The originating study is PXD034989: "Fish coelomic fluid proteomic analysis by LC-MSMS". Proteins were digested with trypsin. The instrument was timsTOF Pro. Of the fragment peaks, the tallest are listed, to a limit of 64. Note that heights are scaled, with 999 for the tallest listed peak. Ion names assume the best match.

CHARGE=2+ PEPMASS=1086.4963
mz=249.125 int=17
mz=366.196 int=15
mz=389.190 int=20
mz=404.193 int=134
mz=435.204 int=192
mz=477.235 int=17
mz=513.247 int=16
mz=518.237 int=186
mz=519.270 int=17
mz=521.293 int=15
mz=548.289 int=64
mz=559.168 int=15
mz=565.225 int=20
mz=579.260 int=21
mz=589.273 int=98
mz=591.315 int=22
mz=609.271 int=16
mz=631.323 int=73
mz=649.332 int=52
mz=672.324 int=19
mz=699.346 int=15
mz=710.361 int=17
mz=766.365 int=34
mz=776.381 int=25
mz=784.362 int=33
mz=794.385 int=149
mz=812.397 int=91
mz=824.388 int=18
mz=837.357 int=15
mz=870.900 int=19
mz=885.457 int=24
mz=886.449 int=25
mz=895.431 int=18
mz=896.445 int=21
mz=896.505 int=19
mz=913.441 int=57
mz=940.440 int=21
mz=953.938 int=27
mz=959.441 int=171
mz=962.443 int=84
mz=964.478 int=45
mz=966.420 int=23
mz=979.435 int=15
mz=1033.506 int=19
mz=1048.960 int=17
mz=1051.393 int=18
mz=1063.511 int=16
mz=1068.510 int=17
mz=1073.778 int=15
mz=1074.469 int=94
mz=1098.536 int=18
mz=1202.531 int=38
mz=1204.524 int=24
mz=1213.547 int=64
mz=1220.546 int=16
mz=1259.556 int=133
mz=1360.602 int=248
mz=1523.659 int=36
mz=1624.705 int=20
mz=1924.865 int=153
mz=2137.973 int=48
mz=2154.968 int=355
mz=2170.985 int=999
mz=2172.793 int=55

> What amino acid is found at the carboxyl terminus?
Lysine (K)

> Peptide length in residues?
It has 18 residues.

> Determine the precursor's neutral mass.
It comes to 2170.978 Da, via (m/z − 1.00728) × 2.

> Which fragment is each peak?
404.193 -> y3+; 518.237 -> y4+; 589.273 -> y5+; 959.441 -> y8+; 1074.469 -> y9+; 1202.531 -> y10+; 1259.556 -> y11+; 1360.602 -> y12+; 1523.659 -> y13+; 1624.705 -> y14+; 962.443 -> y16++; 249.125 -> b2+; 435.204 -> b3+; 548.289 -> b4+; 649.332 -> b5+; 812.397 -> b6+; 913.441 -> b7+; 1098.536 -> b9+; 1213.547 -> b10+; 953.938 -> y16-NH3++; 631.323 -> b5-H2O+; 794.385 -> b6-H2O+; 895.431 -> b7-H2O+

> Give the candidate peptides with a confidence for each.
TFWLTYTGQDPC[Carbamidomethyl]LANPC[Carbamidomethyl]K
Certainty: 99%